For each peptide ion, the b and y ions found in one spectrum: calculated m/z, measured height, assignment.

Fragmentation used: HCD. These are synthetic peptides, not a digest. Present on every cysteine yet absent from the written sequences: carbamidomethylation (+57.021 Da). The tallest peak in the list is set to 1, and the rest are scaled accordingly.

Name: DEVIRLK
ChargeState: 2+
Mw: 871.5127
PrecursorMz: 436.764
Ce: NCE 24
MZ: [147.1128,245.0768,260.1969,307.1689,314.7289,344.1452,379.2502,416.2980,457.2293,529.3820,613.3304,628.4504,726.4145,757.4930]
RelativeIntensity: [0.09,0.97,0.05,0.01,0.34,0.20,0.31,0.24,0.01,0.85,0.10,1.00,0.11,0.01]
assignment: ["y1","b2","y2","b5^2","y5^2","b3","y6^2","y3","b4","y4","b5","y5","b6","y6"]

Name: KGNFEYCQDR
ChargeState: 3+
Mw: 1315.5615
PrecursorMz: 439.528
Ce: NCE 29
MZ: [175.1190,186.1237,289.6212,290.1459,300.1666,371.1529,418.2045,447.2350,576.2776,578.2351,739.3409,741.2985]
RelativeIntensity: [0.30,0.01,0.10,0.21,0.13,0.07,0.77,0.33,0.48,1.00,0.19,0.53]
assignment: ["y1","b2","y4^2","y2","b3","y5^2","y3","b4","b5","y4","b6","y5"]

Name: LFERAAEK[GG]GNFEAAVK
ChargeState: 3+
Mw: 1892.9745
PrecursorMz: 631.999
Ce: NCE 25
MZ: [147.1128,246.1812,261.1598,317.2183,344.6925,388.2554,409.2138,517.2980,530.2827,539.2880,546.3035,558.7935,603.8093,615.8149,617.3406,664.3665,688.3777,752.8970,753.8704,778.4094,789.3890,817.4203,824.9075,835.4308,874.4418,890.9525]
RelativeIntensity: [0.17,0.08,0.17,0.04,0.03,0.09,0.04,0.16,0.25,0.20,0.04,0.16,0.07,0.09,0.07,0.25,0.19,0.09,0.06,0.20,0.10,1.00,0.09,0.66,0.07,0.53]
assignment: ["y1","y2","b2","y3","b6^2","y4","b7^2","y5","b8^2","y9^2","b4","b9^2","y10^2","b10^2","b5","y6","b6","y13^2","b12^2","y7","b13^2","b7","b14^2","y8","b15^2","y15^2"]

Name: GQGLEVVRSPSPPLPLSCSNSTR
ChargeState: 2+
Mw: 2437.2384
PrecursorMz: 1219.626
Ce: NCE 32
MZ: [175.1190,839.4734,977.5124,1021.4731,1110.5902,1328.6627,1512.7476,1599.7795]
RelativeIntensity: [1.00,0.50,1.00,0.50,1.00,1.00,1.00,0.50]
assignment: ["y1","b8","y18^2","y9","b11","y12","y14","y15"]

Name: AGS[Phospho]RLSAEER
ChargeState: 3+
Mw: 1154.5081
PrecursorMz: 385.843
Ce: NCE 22
MZ: [129.0659,175.1190,217.1057,226.5863,252.6243,283.1283,296.0642,296.1403,304.1616,326.6443,362.1629,426.6842,430.7329,433.2041,452.1653,504.2412,514.2321,542.7428,565.2494,591.2733,652.2814,704.3574,723.3185]
RelativeIntensity: [0.12,0.12,0.02,0.04,0.15,0.01,0.01,0.12,0.53,0.13,0.05,0.02,0.08,0.79,0.05,1.00,0.36,0.29,0.11,0.56,0.07,0.03,0.04]
assignment: ["b2","y1","y3^2","b4^2","y4^2","b5^2","b3","y5^2","y2","b6^2","b7^2","b8^2","y7^2","y3","b4","y4","y8^2","y9^2","b5","y5","b6","y6","b7"]

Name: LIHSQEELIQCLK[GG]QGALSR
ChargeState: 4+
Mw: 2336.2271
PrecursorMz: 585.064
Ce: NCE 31
MZ: [175.1190,227.1754,262.1510,316.1797,354.6874,364.2343,375.2350,419.2087,437.2487,446.2722,463.2540,475.7507,493.7907,503.2936,532.2928,569.6346,573.8060,579.3250,596.3220,631.3522,637.8353,676.3373,694.3774,708.3675,750.9194,837.4101,853.9484,873.4901,950.4942,986.5742,1063.5782,1146.6049]
RelativeIntensity: [0.19,0.08,0.21,0.07,0.07,0.11,0.32,0.28,0.25,0.17,0.10,0.28,0.11,1.00,0.09,0.09,0.31,0.21,0.07,0.87,0.36,0.06,0.34,0.29,0.17,0.93,0.08,0.30,0.94,0.15,0.20,0.14]
assignment: ["y1","b2","y2","y6^2","b6^2","b3","y3","b7^2","y7^2","y4","y11^3","b8^2","y8^2","y5","b9^2","b13^3","y9^2","b5","b10^2","y6","y10^2","b11^2","y11^2","b6","y12^2","b7","b13^2","y7","b8","y8","b9","y9"]

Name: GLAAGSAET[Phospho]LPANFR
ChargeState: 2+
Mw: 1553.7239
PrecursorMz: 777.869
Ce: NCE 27
MZ: [171.1128,175.1190,242.1499,313.1870,322.1874,370.2085,457.2405,593.2686,604.3202,657.2979,692.8165,717.4042,749.3585,1027.4608,1098.4979,1185.5300,1242.5514]
RelativeIntensity: [0.14,0.12,0.36,0.09,0.04,0.06,0.06,0.05,1.00,0.16,0.14,0.17,0.08,0.15,0.17,0.12,0.28]
assignment: ["b2","y1","b3","b4","y2","b5","b6","y10^2","y5","y12^2","y13^2","y6","y14^2","y8","y9","y10","y11"]

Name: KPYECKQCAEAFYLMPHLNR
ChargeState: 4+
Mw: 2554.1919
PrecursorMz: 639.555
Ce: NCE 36
MZ: [175.1190,195.1128,226.1550,270.1561,289.1619,318.6824,384.2027,389.2183,402.2459,440.7447,467.7262,518.2609,522.2764,539.3049,547.7415,583.2601,636.3576,678.2916,683.2999,756.8342,767.3981,806.3865,838.3658,880.4822,934.4451,1043.5455,1190.6139,1261.6510,1294.5554]
RelativeIntensity: [0.08,0.02,0.09,0.15,0.05,0.24,0.03,0.03,0.19,0.01,0.02,0.02,0.04,0.19,0.01,0.03,1.00,0.06,0.08,0.10,0.26,0.05,0.04,0.18,0.01,0.09,0.04,0.02,0.02]
assignment: ["y1","b3^2","b2","y4^2","y2","y5^2","y6^2","b3","y3","y7^2","b7^2","b4","y8^2","y4","b8^2","b9^2","y5","b5","b11^2","b12^2","y6","b6","b13^2","y7","b7","y8","y9","y10","b10"]

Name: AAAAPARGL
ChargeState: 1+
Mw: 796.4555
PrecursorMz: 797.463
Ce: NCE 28
MZ: [214.1186,285.1557,345.2245,382.2085,513.3143,584.3515,609.3467,655.3886,666.3682]
RelativeIntensity: [0.21,0.12,0.12,0.11,0.26,0.18,1.00,0.11,0.16]
assignment: ["b3","b4","y3","b5","y5","y6","b7","y7","b8"]

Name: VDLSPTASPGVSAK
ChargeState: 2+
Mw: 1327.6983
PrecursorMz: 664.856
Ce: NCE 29
MZ: [147.1128,215.1026,305.1819,328.1867,415.2187,457.7507,501.2667,558.3246,645.3566,716.3937,817.4414,914.4942,1001.5262,1114.6102,1229.6372]
RelativeIntensity: [0.01,0.16,0.06,0.18,0.20,0.57,0.10,0.17,0.13,0.12,0.11,1.00,0.25,0.02,0.03]
assignment: ["y1","b2","y3","b3","b4","y10^2","y11^2","y6","y7","y8","y9","y10","y11","y12","y13"]

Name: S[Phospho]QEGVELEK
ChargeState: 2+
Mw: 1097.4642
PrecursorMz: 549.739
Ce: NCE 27
MZ: [147.1128,276.1554,296.0642,389.2395,425.1068,466.2402,518.2820,617.3505,674.3719,803.4146,931.4731]
RelativeIntensity: [0.14,0.10,0.07,0.14,0.04,0.02,0.27,0.10,1.00,0.71,0.03]
assignment: ["y1","y2","b2","y3","b3","y8^2","y4","y5","y6","y7","y8"]